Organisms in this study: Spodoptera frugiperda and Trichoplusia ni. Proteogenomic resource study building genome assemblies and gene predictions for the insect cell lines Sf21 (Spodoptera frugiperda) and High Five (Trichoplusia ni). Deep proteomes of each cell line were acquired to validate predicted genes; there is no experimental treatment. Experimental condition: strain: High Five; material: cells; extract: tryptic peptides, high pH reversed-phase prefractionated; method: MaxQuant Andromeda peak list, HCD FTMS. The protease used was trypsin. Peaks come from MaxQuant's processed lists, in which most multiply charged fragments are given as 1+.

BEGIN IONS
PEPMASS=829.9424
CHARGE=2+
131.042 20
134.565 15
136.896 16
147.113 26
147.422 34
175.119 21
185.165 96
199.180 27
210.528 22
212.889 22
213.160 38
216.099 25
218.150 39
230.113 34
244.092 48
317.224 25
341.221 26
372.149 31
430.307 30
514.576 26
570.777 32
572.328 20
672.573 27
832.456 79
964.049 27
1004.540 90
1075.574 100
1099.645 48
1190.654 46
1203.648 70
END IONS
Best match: LVNEQATAWSELVAK
Match probability: 0.99
Theoretical neutral mass: 1657.8675 Da; Share of listed intensity explained: 60%; Bonds covered: 9 of 14; Neutral mass: 1657.870 Da
Marked peaks: 147.11 -> y1; 185.17 -> a2; 213.16 -> b2; 216.10 -> int(NE-CO); 218.15 -> y2; 244.09 -> int(NE); 317.22 -> y3; 372.15 -> int(NEQ); 430.31 -> y4; 832.46 -> y7; 1004.54 -> y9; 1075.57 -> y10; 1203.65 -> y11